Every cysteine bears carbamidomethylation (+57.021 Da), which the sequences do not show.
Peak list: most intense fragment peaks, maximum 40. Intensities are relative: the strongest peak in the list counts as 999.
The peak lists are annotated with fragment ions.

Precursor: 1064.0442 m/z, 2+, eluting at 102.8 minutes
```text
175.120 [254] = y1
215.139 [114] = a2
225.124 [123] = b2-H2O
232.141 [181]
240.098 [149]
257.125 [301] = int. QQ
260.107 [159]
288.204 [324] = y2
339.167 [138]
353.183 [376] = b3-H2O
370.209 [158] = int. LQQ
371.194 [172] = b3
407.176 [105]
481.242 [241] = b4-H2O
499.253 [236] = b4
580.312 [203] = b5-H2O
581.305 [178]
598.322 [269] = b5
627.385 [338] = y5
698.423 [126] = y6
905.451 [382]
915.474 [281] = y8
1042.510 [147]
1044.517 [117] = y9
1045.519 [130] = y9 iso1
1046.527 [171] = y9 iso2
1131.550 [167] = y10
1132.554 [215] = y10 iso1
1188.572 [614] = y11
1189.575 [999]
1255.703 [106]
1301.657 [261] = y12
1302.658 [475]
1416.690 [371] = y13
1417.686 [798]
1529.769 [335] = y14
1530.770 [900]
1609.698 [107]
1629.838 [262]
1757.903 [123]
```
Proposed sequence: ELQQVIDLGSEGCAPLEIR (confidence 99%)
Molecular formula: C90H151N25O32S
Intensity explained: 53%
Measured neutral mass: 2126.074 Da
Order not shown by the fragments: E1-Q3, G12-C13, P15-E17

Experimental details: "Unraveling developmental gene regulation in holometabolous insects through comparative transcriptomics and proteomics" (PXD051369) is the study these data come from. The sample originates from Bombyx mori. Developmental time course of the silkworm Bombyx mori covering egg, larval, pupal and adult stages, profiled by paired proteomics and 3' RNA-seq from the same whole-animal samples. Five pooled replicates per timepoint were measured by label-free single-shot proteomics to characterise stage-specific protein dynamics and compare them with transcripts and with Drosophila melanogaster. Conditions of this sample: material: whole animal; time: pupa, day 3 post-pupation; stage: pupa. Proteins were proteolysed with trypsin. Instrument and fragmentation method: Orbitrap Exploris 480, HCD.